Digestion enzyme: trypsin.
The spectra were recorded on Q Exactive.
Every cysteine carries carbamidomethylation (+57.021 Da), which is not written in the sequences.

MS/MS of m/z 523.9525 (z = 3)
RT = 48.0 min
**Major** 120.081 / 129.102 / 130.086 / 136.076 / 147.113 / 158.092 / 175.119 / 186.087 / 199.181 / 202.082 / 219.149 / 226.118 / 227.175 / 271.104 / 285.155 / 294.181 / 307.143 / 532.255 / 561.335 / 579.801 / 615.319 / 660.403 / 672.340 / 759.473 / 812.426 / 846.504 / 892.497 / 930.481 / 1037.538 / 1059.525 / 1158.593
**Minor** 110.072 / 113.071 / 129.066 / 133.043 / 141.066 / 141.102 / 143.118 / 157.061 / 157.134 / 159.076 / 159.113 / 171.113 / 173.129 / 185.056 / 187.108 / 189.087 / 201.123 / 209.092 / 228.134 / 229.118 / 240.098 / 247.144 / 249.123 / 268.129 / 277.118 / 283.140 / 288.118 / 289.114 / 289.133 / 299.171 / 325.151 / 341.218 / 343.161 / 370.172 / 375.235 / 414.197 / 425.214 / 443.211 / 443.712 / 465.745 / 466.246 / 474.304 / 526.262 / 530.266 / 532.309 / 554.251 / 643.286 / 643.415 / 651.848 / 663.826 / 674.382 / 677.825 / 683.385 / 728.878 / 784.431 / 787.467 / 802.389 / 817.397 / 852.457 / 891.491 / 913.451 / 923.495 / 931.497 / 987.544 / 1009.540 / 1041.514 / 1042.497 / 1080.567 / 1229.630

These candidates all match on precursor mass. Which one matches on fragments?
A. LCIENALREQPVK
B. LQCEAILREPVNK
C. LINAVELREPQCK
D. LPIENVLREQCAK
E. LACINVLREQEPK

Option C. Matched ions (b and y): 2 for A, 2 for B, 16 for C, 2 for D and 4 for E.

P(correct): 0.99
Ion assignments: 199.181 (a2), 129.102 (y1-H2O), 672.340 (y11(2+)), 307.143 (y2), 1059.525 (y8), 147.113 (y1), 227.175 (b2), 285.155 (int NAV), 532.255 (y4), 930.481 (y7), 579.801 (y9(2+)), 130.086 (y1-NH3), 1158.593 (y9), 615.319 (y10(2+)), 817.397 (y6), 133.043 (Imm-C(cam)), 663.826 (y11-NH3(2+)), 530.266 (y8(2+)), 1042.497 (y8-NH3), 728.878 (y12(2+)), 299.171 (int INA), 643.286 (y5-H2O), 414.197 (int NAVE), 289.133 (y2-H2O), 913.451 (y7-NH3), 341.218 (b3), 1041.514 (y8-H2O), 465.745 (y7(2+)), 1229.630 (y10)